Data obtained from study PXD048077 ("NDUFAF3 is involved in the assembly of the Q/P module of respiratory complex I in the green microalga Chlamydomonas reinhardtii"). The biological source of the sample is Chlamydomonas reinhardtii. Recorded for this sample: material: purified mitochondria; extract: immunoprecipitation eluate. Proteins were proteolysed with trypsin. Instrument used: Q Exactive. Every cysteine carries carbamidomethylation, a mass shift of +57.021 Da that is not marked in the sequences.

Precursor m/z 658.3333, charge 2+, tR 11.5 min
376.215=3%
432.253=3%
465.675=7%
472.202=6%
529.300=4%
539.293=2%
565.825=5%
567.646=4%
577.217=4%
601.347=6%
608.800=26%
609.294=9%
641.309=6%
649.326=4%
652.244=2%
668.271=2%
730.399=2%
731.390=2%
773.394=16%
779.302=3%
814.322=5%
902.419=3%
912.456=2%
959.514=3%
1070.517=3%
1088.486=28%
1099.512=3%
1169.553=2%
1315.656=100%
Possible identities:
- VKGEEAYYTGAK, 0.99
Backbone bonds with an ion: 7 of 11
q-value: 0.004
Source protein: ethanolamine-phosphate cytidylyltransferase (ECT, Q84JV7)
Residues: 426-437
Protein's organism: Chlamydomonas reinhardtii
Measured neutral mass: 1314.652 Da
Order not shown by the fragments: G3-E4, A6-Y7, T9-A11
Fragment assignments:
- 1315.656: prec
- 1088.486: y10
- 608.800: y11^2
- 773.394: y7
- 649.326: prec-18^2
- 902.419: y8
- 376.215: y4
- 1169.553: b11
- 539.293: y5